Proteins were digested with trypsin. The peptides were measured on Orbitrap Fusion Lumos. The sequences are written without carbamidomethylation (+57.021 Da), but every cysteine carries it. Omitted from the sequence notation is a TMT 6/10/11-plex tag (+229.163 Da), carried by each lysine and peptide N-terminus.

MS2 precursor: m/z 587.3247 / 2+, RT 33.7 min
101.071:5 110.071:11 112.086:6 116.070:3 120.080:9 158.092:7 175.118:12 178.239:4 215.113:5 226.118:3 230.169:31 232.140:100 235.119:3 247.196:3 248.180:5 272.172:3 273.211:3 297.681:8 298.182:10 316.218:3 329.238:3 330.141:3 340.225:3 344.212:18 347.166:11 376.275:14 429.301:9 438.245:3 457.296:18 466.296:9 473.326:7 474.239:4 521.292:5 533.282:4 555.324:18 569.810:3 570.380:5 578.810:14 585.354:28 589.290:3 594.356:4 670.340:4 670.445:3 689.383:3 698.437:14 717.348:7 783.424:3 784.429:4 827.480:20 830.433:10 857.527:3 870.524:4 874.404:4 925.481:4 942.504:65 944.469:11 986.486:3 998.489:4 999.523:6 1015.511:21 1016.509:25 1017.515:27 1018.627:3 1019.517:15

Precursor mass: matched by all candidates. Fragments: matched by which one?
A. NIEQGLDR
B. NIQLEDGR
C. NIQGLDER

Result: B, NIQLEDGR. Matched b and y ions per candidate: 6 for A, 13 for B and 8 for C.

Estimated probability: 99%
Fragment annotation:
| m/z | ion |
|---|---|
| 101.071 | immonium Q |
| 112.086 | immonium R-NH3 |
| 158.092 | y1-NH3 |
| 175.118 | y1 |
| 215.113 | y2-NH3 |
| 230.169 | cleaved tag |
| 232.140 | y2 |
| 316.218 | a1 |
| 330.141 | y3-NH3 |
| 344.212 | b1 |
| 347.166 | y3 |
| 429.301 | a2 |
| 457.296 | b2 |
| 578.810 | precursor-NH3++ |
| 585.354 | b3 |
| 589.290 | y5 |
| 670.445 | a4 |
| 698.437 | b4 |
| 717.348 | y6 |
| 827.480 | b5 |
| 830.433 | y7 |
| 925.481 | b6-NH3 |
| 942.504 | b6 |
| 999.523 | b7 |